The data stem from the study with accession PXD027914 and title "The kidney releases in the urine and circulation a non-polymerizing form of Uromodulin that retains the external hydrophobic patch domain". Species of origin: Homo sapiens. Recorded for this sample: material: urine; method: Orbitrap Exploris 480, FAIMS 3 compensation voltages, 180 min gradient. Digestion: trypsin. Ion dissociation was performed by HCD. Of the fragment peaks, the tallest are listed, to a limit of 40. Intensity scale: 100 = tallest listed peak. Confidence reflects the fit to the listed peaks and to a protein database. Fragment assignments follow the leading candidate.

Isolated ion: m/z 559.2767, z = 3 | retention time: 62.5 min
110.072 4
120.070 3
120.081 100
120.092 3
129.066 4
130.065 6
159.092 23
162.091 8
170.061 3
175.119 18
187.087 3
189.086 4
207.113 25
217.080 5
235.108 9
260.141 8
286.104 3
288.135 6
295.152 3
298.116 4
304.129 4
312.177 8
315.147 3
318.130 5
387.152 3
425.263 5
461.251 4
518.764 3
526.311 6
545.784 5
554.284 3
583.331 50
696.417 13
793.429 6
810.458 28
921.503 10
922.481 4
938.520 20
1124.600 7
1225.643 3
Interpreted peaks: immonium H = 110.072, immonium F = 120.081, immonium W = 159.092, y1 = 175.119, internal SE-CO = 189.086, a2 = 207.113, internal SE = 217.080, b2 = 235.108, internal TW-CO = 260.141, internal TW = 288.135, y2-NH3 = 295.152, b3-H2O = 304.129, y2 = 312.177, internal WQ = 315.147, internal SET = 318.130, y3 = 425.263, y8-NH3++ = 461.251, y4 = 526.311, y9-NH3++ = 554.284, y5 = 583.331, y6 = 696.417, y7-NH3 = 793.429, y7 = 810.458, y8 = 938.520, y9 = 1124.600, y10 = 1225.643
Likeliest peptide: FSSETWQNLGTLHR 0.99
PTMs: none
Formula: C74H110N22O23
Monoisotopic mass: 1674.8114 Da
Precursor error: -1.9 ppm
Matched intensity: 86%
Bonds covered: 11 of 13
Measured neutral mass: 1674.808 Da
Order not shown by the fragments: F1-S2, S3-E4